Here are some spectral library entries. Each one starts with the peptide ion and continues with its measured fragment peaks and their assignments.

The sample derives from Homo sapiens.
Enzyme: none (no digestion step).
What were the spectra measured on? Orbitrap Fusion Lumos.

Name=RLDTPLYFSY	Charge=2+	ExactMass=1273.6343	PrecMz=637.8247
# m/z	norm. int.	Annotation
110.072	18
120.081	244	immonium F
122.082	23
129.103	31
136.076	221	immonium Y
140.119	22
165.055	24
178.152	35
182.082	168	y1+
207.114	36	int(FS-CO)
223.109	37
235.109	84	int(FS)
251.104	29	y2-H2O+
269.114	277	y2+
283.145	26	int(YF-CO)
311.140	26	int(YF)
385.221	38	b3+
398.173	46	y3-H2O+
416.183	42	y3+
486.269	59	b4+
497.239	12
555.327	26	a5+
583.321	32	b5+
602.239	16
620.249	31
668.411	58	a6+
696.407	521	b6+
831.475	161	a7+
842.445	10	b7-NH3+
859.470	999	b7+
978.544	261	a8+
1006.538	528	b8+
1065.576	43	a9+
1075.560	62	b9-H2O+
1093.570	179	b9+
1256.634	37
//
Certainty: near certain

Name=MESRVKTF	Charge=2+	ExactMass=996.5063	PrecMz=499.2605
# m/z	norm. int.	Annotation
104.053	46	immonium M
110.072	23
120.081	51	immonium F
122.082	22
129.103	114
136.076	24
166.087	57	y1+
188.075	18
213.124	20
226.156	17
233.096	67	a2+
249.124	31	y2-H2O+
261.091	47	b2+
267.135	103	y2+
338.147	22
390.723	67
471.305	32	int(SRVK)
481.253	19
490.257	54	precursor-H2O++
490.762	109
504.226	24	b4+
572.344	19
600.349	32
603.294	28	b5+
620.321	34
643.380	28
731.390	350	b6+
737.433	269	y6+
753.338	16
770.396	47
788.409	29
796.416	36
804.442	49	a7+
814.428	60	b7-H2O+
832.438	308	b7+
848.465	33	y7-H2O+
850.449	121
866.476	223	y7+
951.512	24
997.517	999	precursor+
//
Certainty: near certain

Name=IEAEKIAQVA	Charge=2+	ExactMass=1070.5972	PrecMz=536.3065
# m/z	norm. int.	Annotation
116.071	79
120.081	64
129.103	293
136.076	91
147.102	98
178.152	141
182.082	191
189.124	195	y2+
203.103	106
215.140	537	a2+
231.099	75
243.135	588	b2+
269.114	63
299.063	76
314.172	67	b3+
442.268	93	int(AEKI)
571.311	63	b5+
629.401	87	y6+
641.364	228
682.343	82
684.395	103	b6+
712.437	61
731.335	112
740.433	308	y7-H2O+
755.433	138	b7+
758.444	119	y7+
770.407	127
812.456	101	y8-NH3+
829.481	999	y8+
841.358	124
844.419	219
866.465	129	b8-NH3+
869.476	168
883.492	944	b8+
929.507	67
940.514	117	y9-H2O+
957.503	262
958.525	471	y9+
971.443	119
1070.589	134
//
Certainty: near certain

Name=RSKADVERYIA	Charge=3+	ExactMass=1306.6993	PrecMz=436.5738
# m/z	norm. int.	Annotation
129.103	21
136.076	40	immonium Y
261.168	32
372.237	80	b3+
415.279	62	a4+
425.263	90	b4-H2O+
443.274	132	b4+
462.756	29	b8-H2O++
469.254	21
487.265	36
512.295	24
522.305	67	y4+
534.306	38
540.291	21	b5-H2O+
558.302	372	b5+
629.375	192	a6+
633.339	29	y5-H2O+
633.374	53
651.349	308	y5+
657.370	40	b6+
748.402	21
750.418	229	y6+
786.414	29	b7+
865.445	166	y7+
900.493	24
914.520	41	a8+
925.488	71	b8-NH3+
936.482	37	y8+
942.514	788	b8+
1060.555	30
1077.584	705	a9+
1088.551	70	b9-NH3+
1105.579	737	b9+
1172.657	29
1173.644	20
1190.669	999	a10+
1218.663	283	b10+
1236.676	77
1289.700	65
1307.711	896	precursor+
//
Certainty: near certain

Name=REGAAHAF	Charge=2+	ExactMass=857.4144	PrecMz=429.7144
# m/z	norm. int.	Annotation
104.071	12
110.072	330	immonium H
120.081	22	immonium F
122.082	19
129.103	139
166.087	64	y1+
173.093	14
173.129	11
178.153	30
181.109	12	int(AH-CO)
200.140	12
201.088	14
209.104	14	int(AH)
226.156	30
237.124	71	y2+
245.139	14
303.145	18	b6-NH3++
359.030	16
374.184	19	y3+
414.211	27	b4+
420.711	10	precursor-H2O++
457.254	124	a5+
468.221	23	b5-NH3+
485.248	732	b5+
501.305	13
578.318	28
594.313	372	a6+
622.308	999	b6+
665.350	62	a7+
693.344	196	b7+
711.356	136
858.424	290	precursor+
858.479	14
//
Certainty: near certain

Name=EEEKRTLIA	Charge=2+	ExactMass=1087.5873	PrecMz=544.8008
# m/z	norm. int.	Annotation
129.103	27
203.140	21	y2+
231.099	20	a2+
241.083	14	b2-H2O+
259.094	18	b2+
573.374	19	y5+
701.470	38	y6+
741.465	18
812.501	12	y7-H2O+
830.513	91	y7+
840.460	50
850.445	20
858.472	31	a7+
868.456	96	b7-H2O+
886.467	73	b7+
935.535	14
941.545	14	y8-H2O+
953.545	175
959.555	28	y8+
963.529	21
971.556	105	a8+
981.540	111	b8-H2O+
999.551	76	b8+
1017.561	21
1052.578	17
1070.589	435
1088.599	999	precursor+
//
Certainty: near certain